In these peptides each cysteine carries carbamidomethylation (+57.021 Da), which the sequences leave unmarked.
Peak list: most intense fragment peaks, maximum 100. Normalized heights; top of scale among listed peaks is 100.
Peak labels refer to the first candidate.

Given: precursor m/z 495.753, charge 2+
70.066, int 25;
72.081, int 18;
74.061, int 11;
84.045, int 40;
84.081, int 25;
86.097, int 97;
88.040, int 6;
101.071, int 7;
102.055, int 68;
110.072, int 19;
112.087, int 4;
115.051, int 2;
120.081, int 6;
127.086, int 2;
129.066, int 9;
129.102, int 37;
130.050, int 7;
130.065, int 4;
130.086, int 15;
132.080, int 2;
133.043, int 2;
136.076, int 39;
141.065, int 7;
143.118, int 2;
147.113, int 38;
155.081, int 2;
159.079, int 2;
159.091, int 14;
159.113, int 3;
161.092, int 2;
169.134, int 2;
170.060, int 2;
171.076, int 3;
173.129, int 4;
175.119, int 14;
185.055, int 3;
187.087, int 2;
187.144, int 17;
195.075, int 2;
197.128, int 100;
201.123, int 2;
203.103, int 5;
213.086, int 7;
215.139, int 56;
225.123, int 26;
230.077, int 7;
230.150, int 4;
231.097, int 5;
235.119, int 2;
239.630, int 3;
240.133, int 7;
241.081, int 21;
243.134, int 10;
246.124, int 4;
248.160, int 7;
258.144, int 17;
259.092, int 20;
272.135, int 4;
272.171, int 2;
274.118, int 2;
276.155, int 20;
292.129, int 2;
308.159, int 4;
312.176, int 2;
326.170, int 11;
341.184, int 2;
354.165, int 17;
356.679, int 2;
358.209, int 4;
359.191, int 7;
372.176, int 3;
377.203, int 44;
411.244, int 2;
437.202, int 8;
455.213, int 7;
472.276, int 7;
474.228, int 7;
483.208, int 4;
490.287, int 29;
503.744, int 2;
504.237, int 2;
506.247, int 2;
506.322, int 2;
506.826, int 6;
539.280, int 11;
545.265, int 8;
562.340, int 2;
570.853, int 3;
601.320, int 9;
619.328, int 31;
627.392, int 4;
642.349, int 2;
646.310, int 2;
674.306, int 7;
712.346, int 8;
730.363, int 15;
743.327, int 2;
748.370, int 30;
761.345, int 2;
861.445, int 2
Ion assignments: {"Imm-L/I": 86.10, "a1": 102.06, "a2": 215.14, "y3": 377.20, "Imm-E-H2O": 84.05, "y1": 147.11, "y1-H2O": 129.10, "y5": 619.33, "y6": 748.37, "y4": 490.29, "b2-H2O": 225.12, "Imm-K-NH3": 84.08, "int(EE-H2O)": 241.08, "int(EE)": 259.09, "y2": 276.16, "y2-H2O": 258.14, "b3-H2O": 354.17, "y6-H2O": 730.36, "y1-NH3": 130.09, "Imm-T": 74.06, "b2": 243.13, "y5-H2O": 601.32, "y3-H2O": 359.19, "int(TE-H2O)": 213.09, "y4-H2O": 472.28, "int(TE)": 231.10, "int(TE-CO)": 203.10, "b4-H2O": 483.21, "b3": 372.18}
Match: ELEELTEK
Probability correct: 0.99
Not ruled out: none found
Formula: C42H71N9O18 | Calculated mass: 989.4917 Da | Intensity explained: 59% | Backbone bonds with an ion: 6 of 7 | From protein: Inner membrane complex protein IMC2A (TGGT1_228170, S7UX86) | Location: 1206-1213 | Measured neutral mass: 989.491 Da | Order not fixed by the main ion series: E1-L2

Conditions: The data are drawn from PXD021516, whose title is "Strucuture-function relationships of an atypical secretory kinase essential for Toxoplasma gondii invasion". The sample is from Toxoplasma gondii GT1. Digestion enzyme: trypsin. Source instrument: Q Exactive Plus.